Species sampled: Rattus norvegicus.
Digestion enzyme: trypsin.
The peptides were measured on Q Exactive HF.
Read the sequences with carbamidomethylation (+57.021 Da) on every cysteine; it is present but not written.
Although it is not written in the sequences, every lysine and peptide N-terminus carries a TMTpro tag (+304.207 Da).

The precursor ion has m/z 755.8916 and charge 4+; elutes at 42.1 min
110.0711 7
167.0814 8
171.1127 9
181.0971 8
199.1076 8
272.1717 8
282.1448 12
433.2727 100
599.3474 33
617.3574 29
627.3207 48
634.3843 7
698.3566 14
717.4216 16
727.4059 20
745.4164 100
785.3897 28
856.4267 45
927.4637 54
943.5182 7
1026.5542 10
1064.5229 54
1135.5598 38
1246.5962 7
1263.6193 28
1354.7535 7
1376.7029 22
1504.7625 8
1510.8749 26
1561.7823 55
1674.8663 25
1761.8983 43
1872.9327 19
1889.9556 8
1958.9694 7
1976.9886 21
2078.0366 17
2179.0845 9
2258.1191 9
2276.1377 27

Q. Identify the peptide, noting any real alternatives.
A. QPSQPTTSQSLGQLQAHAASAPGSNPR
Probability correct: 0.99

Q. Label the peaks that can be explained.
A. 110.0711 = H immonium, 171.1127 = internal LG, 181.0971 = internal PT-H2O, 199.1076 = internal PT, 272.1717 = y2, 433.2727 = b1, 599.3474 = b3-H2O, 617.3574 = b3, 627.3207 = y6, 698.3566 = y7, 717.4216 = a4, 727.4059 = b4-H2O, 745.4164 = b4, 785.3897 = y8, 856.4267 = y9, 927.4637 = y10, 943.5182 = b6, 1026.5542 = b7-H2O, 1064.5229 = y11, 1135.5598 = y12, 1246.5962 = y13-NH3, 1263.6193 = y13, 1376.7029 = y14, 1504.7625 = y15, 1561.7823 = y16, 1674.8663 = y17, 1761.8983 = y18, 1872.9327 = y19-NH3, 1889.9556 = y19, 1958.9694 = y20-H2O, 1976.9886 = y20, 2078.0366 = y21, 2179.0845 = y22, 2258.1191 = y23-H2O, 2276.1377 = y23